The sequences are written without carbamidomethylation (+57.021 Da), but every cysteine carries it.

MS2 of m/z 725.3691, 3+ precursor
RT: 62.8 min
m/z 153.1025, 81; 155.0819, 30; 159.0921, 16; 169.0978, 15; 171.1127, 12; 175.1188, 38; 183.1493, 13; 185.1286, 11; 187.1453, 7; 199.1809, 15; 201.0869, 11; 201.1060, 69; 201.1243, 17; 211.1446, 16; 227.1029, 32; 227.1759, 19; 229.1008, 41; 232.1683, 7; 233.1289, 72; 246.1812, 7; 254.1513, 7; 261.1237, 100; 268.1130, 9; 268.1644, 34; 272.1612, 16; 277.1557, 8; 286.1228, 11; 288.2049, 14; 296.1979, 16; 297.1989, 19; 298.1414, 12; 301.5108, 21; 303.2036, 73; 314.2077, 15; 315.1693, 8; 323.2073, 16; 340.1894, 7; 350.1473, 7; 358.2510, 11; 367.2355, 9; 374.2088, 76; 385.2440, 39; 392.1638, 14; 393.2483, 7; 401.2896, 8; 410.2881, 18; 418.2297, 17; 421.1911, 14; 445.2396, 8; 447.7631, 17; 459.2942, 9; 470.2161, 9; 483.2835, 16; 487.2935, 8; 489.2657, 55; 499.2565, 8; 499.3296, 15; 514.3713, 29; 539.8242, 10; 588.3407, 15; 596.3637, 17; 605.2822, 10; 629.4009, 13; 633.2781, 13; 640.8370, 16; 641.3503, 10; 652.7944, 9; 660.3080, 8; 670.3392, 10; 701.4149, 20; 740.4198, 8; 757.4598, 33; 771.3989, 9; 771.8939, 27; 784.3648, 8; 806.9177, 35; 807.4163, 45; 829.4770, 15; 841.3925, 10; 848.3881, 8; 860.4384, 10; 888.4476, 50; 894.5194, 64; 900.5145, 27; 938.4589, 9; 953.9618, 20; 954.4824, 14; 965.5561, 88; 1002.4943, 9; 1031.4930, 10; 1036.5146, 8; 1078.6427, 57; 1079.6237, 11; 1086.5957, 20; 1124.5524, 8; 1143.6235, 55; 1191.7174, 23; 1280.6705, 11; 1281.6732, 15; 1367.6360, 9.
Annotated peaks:
246.1812 y2 +VK
303.2036 y3 +G
418.2297 y4 +D
489.2657 y5 +A
588.3407 y6 +V
701.4149 y7 +L
829.4770 y8 +Q
900.5145 y9 +A
1086.5957 y10 +W
1143.6235 y11 +G
1280.6705 y12 +H
640.8370 y12(2+)
771.3989 y15(2+) +GGF
806.9177 y16(2+) +A
888.4476 y17(2+) +Y
953.9618 y18(2+) +M
1002.4943 y19(2+) +P
171.1127 b2 +LG
268.1644 b3 +P
1031.4930 b10
201.1060 y4-NH3(2+)
153.1025 b2-H2O
286.1228 int. GPM
392.1638 int. PMY
159.0921 immonium W
807.4163 y16(2+) iso1
1281.6732 y12 iso1
Peptide: LGPMYAGGFHGWAQLVADGVK (confident)
PTMs: none; Share of listed intensity explained: 35%; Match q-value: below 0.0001; Species: Streptomyces peucetius

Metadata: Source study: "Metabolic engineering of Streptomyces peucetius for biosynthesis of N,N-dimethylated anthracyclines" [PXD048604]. Species: Streptomyces peucetius subsp. caesius. Enzyme: trypsin. Instrument = Q Exactive HF; fragmentation = HCD.